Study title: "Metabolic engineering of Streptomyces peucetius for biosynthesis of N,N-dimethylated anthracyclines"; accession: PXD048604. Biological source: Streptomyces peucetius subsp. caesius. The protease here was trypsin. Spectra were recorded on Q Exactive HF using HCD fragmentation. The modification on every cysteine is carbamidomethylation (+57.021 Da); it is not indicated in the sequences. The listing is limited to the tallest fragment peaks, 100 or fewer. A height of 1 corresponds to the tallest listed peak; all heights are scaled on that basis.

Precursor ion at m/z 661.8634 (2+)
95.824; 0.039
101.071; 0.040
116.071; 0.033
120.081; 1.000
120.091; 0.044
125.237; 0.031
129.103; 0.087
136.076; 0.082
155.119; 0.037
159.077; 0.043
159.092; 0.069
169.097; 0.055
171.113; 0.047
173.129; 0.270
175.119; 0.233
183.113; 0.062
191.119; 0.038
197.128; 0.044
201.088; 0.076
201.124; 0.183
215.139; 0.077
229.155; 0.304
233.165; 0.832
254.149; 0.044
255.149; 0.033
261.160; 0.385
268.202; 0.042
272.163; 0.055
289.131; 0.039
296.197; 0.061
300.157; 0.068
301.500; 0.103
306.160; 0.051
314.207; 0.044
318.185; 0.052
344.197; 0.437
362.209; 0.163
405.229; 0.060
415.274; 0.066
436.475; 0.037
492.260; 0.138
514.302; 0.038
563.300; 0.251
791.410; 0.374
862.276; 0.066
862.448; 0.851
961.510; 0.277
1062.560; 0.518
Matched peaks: 175.12 = y(1), 306.16 = y(2), 405.23 = y(3), 492.26 = y(4), 563.30 = y(5), 791.41 = y(7), 862.45 = y(8), 961.51 = y(9), 1062.56 = y(10), 261.16 = b(2), 362.21 = b(3), 289.13 = y(2)-NH3, 344.20 = b(3)-H2O, 514.30 = b(5)-H2O, 233.17 = a(2), 159.08 = AS internal, 171.11 = VA internal, 173.13 = TV-CO internal, 183.11 = TV-H2O internal, 197.13 = LT-H2O internal, 201.09 = AE internal, 201.12 = TV internal, 215.14 = LT internal, 254.15 = TVA-H2O internal, 272.16 = TVA internal, 296.20 = LTV-H2O internal, 300.16 = VAE internal, 314.21 = LTV internal, 120.08 = Imm-F
Likeliest peptide: FLTVAEVASVMR 0.99
Chemical formula: C59H99N15O17S; Theoretical neutral mass: 1321.7064 Da; Error: +4.4 ppm; Share of listed intensity explained: 84%; Bond coverage: 9 of 11; From protein: Helix-turn-helix domain-containing protein (OGH68_20745, A0ABY6IBR2); Organism: Streptomyces peucetius; Observed mass: 1321.712 Da; Order taken from the database: F1-L2, E6-V7